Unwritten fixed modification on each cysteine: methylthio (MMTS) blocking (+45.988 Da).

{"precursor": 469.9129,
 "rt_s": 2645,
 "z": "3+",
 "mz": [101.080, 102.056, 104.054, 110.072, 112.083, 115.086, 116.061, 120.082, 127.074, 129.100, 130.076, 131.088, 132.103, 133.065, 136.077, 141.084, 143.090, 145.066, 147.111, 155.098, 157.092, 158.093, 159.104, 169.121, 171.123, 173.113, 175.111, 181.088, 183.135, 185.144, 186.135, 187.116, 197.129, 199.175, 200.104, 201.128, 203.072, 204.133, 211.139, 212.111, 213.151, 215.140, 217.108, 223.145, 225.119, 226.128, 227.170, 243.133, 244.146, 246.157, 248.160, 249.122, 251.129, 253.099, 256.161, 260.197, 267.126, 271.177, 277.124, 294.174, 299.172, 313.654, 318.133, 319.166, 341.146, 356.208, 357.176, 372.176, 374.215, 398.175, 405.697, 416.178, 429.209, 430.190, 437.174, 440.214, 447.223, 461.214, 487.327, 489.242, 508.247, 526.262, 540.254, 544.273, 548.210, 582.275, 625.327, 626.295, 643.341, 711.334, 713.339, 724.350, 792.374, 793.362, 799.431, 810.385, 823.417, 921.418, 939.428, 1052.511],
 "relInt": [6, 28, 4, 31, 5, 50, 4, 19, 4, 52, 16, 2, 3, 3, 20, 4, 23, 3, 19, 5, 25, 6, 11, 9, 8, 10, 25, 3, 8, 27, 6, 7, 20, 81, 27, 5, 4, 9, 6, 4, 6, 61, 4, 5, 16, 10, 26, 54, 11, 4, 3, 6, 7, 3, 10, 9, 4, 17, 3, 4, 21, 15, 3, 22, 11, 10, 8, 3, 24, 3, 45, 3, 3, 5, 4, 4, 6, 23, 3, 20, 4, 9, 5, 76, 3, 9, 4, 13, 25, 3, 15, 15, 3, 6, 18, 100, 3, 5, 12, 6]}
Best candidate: ILELEPSHDQAR
Conf.: 0.99
Mods: none | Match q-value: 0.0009 | Measured neutral mass: 1406.717 Da | Residues whose order the peaks leave open: I1-E3, A11-R12
Marked peaks: immonium E 102.056; immonium H 110.072; y1-NH3 158.093; y2 246.157; y5 2+ 313.654; ELE internal 372.176; y3 374.215; y7 2+ 405.697; y8-H2O 2+ 461.214; y4 489.242; y10-H2O 2+ 582.275; y5 626.295; y6 713.339; y7-H2O 792.374; y7-NH3 793.362; y7 810.385; y8-H2O 921.418; y8 939.428; y9 1052.511

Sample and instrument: Source organism: Solanum tuberosum. Recorded for this sample: material: tuber tissue. The proteins underwent trypsin digestion. The spectra were recorded on Q Exactive.